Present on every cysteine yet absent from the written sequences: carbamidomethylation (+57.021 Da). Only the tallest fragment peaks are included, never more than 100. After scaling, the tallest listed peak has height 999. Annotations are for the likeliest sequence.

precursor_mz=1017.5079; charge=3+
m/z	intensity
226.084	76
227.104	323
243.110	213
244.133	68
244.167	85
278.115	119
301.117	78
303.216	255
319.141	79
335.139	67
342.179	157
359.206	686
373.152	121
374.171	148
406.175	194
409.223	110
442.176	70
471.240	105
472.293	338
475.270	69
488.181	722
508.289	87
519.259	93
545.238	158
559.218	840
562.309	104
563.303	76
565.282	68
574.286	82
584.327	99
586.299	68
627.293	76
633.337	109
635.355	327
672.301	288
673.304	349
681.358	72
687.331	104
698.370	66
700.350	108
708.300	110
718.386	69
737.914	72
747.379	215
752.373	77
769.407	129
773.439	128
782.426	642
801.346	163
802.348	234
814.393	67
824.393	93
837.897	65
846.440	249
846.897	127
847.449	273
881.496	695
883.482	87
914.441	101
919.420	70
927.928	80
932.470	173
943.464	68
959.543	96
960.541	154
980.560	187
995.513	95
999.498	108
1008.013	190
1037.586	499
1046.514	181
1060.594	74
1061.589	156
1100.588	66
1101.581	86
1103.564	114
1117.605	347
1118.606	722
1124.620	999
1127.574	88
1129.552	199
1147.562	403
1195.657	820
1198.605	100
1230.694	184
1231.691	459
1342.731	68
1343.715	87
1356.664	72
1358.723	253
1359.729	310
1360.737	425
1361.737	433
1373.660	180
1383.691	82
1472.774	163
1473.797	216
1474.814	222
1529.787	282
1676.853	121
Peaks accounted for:
- 244.133: internal-SGV
- 319.141: internal-FGN
- 335.139: internal-GNY
- 342.179: y(3)-17
- 359.206: y(3)
- 374.171: internal-PEF
- 406.175: internal-GNYA
- 472.293: y(4)
- 545.238: internal-PEFGN
- 635.355: y(5)
- 681.358: b(5)-18
- 708.300: internal-PEFGNY
- 782.426: y(6)
- 837.897: b(14)-18^2+
- 846.897: b(14)^2+
- 881.496: y(7)
- 919.420: b(15)-18^2+
- 943.464: y(17)-17^2+
- 980.560: y(8)
- 1037.586: y(9)
- 1124.620: y(10)
- 1195.657: y(11)
- 1358.723: y(12)
- 1359.729: y(12) iso1
- 1360.737: y(12) iso2
- 1361.737: y(12) iso3
- 1472.774: y(13)
- 1529.787: y(14)
- 1676.853: y(15)
Ranked matches:
1) (carb)-KYHLNAYNTPEFGNYASGVVFYLPSR [60%]
2) K(carb)YHLNAYNTPEFGNYASGVVFYLPSR [5%]
Neutral mass: 3049.502 Da

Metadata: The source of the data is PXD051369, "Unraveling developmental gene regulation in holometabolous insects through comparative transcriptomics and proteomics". Organism of origin: Bombyx mori. Recorded for this sample: material: whole animal; time: egg, freshly laid (white); stage: egg. Proteolytic enzyme: trypsin. The peptide ions were fragmented by HCD; the mass spectrometer was Orbitrap Exploris 480.